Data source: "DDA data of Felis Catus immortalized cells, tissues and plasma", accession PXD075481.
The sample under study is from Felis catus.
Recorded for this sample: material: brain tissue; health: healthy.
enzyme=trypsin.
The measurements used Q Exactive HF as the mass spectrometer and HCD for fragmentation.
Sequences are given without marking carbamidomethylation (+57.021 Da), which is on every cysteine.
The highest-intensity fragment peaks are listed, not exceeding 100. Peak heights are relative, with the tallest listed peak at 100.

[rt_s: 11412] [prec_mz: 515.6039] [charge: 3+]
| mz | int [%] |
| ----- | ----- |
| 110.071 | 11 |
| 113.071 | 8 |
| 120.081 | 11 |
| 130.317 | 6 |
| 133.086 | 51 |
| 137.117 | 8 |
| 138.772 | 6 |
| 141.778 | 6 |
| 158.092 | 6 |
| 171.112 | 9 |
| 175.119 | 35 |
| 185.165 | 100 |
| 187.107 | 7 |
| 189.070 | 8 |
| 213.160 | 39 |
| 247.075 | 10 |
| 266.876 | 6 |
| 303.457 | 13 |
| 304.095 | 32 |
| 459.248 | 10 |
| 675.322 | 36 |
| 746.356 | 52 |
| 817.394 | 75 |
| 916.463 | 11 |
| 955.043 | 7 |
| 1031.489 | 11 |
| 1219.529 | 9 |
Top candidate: IVIGMDVAASEFHR
Estimated confidence: firm, 99%
Lower-ranked matches: nothing close
PTMs: none
Theoretical neutral mass: 1543.7817 Da
Share of listed intensity explained: 78%
Backbone bonds with an ion: 8 of 13
Protein match: phosphopyruvate hydratase (ENO2, A0ABI7YLD6)
Residues: 273-286
Precursor neutral mass: 1543.790 Da
Order not fixed by the main ion series: I1-V2, I3-M5, S10-E11, F12-H13
Peak assignments: [(175.119, "y1+ +R"), (459.248, "y3+ +FH"), (675.322, "y5+ +SE"), (746.356, "y6+ +A"), (817.394, "y7+ +A"), (916.463, "y8+ +V"), (1031.489, "y9+ +D"), (213.160, "b2+ +IV"), (158.092, "y1-NH3+"), (185.165, "a2+"), (171.112, "internal IG"), (189.070, "internal GM"), (247.075, "internal MD"), (304.095, "internal GMD"), (110.071, "imm(H)"), (120.081, "imm(F)")]